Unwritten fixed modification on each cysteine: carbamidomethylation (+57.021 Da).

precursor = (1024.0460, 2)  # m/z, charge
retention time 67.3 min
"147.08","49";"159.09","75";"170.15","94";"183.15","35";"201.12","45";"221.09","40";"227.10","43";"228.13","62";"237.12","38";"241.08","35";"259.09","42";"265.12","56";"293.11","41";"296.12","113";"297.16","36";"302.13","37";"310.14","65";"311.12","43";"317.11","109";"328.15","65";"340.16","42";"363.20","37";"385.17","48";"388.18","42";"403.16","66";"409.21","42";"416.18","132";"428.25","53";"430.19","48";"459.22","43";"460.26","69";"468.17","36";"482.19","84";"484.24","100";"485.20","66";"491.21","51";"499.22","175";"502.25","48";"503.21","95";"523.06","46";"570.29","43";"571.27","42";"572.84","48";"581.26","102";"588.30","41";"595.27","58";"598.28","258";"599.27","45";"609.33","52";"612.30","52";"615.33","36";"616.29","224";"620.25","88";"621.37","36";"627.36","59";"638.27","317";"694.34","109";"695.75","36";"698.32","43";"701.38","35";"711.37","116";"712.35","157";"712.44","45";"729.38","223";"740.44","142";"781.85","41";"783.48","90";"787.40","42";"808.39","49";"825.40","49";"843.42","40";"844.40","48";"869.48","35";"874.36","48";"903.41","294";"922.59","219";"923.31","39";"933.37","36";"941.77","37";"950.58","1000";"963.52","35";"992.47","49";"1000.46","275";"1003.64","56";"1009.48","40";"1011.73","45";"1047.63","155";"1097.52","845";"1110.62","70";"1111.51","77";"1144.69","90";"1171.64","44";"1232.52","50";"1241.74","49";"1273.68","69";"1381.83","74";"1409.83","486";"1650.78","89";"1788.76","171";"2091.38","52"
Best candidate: TAGIQRIPLPPPPAPETYE, 90%
Precursor mass error: -0.6 ppm
Intensity explained: 49%
Cleavages seen: 8 of 18
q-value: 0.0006
From protein: KH domain-containing, RNA-binding, signal transduction-associated protein 1 (KHDRBS1, Q07666)
Taxon: Homo sapiens
Residues the ladder does not order: T1-R6, P8-L9, P13-A14, P15-T17, Y18-E19
What each peak is: b9 = 950.58; y10 = 1097.52; b14 = 1409.83; y5 = 638.27; y8 = 903.41; y9 = 1000.46; a9 = 922.59; b10 = 1047.63; b7 = 740.44; b11 = 1144.69; y5-18 = 620.25; a14 = 1381.83; int. PPPPA = 460.26; int. PET = 328.15; int. PET-18 = 310.14; b6 = 627.36; int. TY = 265.12; int. PETY = 491.21; b12 = 1241.74; b11^2 = 572.84; a7 = 712.44; int. PE = 227.10; y2 = 311.12; y2-18 = 293.11; int. TY-28 = 237.12; int. PPPA = 363.20; b12^2 = 621.37

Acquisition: The sample was taken from Homo sapiens. Sample conditions: strain: Fibro-iPSC; material: cells; treatment: untreated; extract: MHC class I immunoprecipitation (W6/32). No protease step here; the peptides were measured undigested. The measurements were made on Q Exactive HF.